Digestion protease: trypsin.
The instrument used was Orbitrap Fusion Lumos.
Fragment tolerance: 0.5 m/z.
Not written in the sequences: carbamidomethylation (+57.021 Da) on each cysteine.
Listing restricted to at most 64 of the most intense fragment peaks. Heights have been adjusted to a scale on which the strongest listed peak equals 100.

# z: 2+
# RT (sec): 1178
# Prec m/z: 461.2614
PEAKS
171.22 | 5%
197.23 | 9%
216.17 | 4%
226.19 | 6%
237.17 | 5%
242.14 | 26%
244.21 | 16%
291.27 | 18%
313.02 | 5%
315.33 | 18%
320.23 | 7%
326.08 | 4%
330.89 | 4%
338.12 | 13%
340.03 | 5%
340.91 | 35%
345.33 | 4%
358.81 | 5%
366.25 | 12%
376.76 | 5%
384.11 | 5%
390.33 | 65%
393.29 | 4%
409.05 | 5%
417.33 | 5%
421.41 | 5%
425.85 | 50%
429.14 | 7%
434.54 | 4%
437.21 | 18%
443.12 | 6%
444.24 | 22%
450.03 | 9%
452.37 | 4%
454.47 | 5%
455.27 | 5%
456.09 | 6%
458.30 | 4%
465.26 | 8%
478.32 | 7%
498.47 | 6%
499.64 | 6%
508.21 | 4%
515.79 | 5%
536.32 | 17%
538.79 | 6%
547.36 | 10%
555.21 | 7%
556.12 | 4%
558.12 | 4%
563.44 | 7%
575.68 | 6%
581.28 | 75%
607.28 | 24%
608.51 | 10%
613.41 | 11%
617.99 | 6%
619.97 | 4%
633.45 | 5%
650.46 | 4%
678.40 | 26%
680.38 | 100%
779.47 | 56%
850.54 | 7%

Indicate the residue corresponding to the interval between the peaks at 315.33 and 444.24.
The distance between the peaks is 128.91, which fits the residue mass of glutamate (E), 129.04.

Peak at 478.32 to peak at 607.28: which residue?
gap=128.96; residue=glutamate (E); residue mass=129.04

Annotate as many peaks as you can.
y(6) at 680.38 | y(5) at 581.28 | y(7)(2+) at 390.33 | y(7) at 779.47 | y(8)(2+) at 425.85 | y(6)(2+) at 340.91 | b(3) at 242.14 | b(7) at 678.40 | b(6) at 607.28 | y(4) at 444.24 | y(5)(2+) at 291.27 | y(3) at 315.33 | y(2) at 244.21 | y(8) at 850.54 | b(5) at 478.32 | y(2)-H2O at 226.19

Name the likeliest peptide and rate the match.
1) AAVVHEAPK - almost certain

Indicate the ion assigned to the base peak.
Ion: y(6). m/z: 680.38. Corresponds to the last 6 residues (VHEAPK), charge 1+.